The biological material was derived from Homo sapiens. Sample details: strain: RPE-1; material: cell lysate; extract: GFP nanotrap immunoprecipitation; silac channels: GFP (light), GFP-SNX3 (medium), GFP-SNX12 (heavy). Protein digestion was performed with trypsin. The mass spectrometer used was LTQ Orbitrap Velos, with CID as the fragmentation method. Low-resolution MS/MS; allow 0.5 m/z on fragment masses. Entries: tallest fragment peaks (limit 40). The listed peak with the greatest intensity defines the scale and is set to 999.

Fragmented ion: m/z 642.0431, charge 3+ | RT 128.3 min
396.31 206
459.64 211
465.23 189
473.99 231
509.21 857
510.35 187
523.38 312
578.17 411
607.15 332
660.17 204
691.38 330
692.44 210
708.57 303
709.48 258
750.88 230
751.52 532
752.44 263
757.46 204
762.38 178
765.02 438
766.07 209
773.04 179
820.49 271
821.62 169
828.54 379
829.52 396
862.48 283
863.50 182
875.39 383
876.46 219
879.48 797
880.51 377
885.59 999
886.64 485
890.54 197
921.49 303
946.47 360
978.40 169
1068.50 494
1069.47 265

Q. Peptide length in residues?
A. Residue count: 17.

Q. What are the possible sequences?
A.
  APK(+8.01)DQVDIAVQELLQLK(+8.01) (very high, 99%)

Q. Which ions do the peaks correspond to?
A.
ion	m/z
y3	396.31
b9-NH3 2+ or b9-H2O 2+	465.23
b9 2+	473.99
y4	509.21
y4 isotope	510.35
b10 2+	523.38
b13 2+	708.57
y6	751.52
y6 isotope	752.44
b7	762.38
b14 2+	765.02
y7-NH3	862.48
y7-NH3 isotope	863.50
b8	875.39
b8 isotope	876.46
y7	879.48
y7 isotope	880.51
b16 2+	885.59
b9	946.47

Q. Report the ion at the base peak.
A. The peak at m/z 885.59 comes from b16 2+, that is, the first 16 residues (APKDQVDIAVQELLQL), charge 2+.

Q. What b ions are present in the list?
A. b7, b8, b9, b10, b13, b14 and b16.

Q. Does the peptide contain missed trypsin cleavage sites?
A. No site was missed.

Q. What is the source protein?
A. Bifunctional glutamate/proline--tRNA ligase (EPRS1, P07814), residues 923 to 939.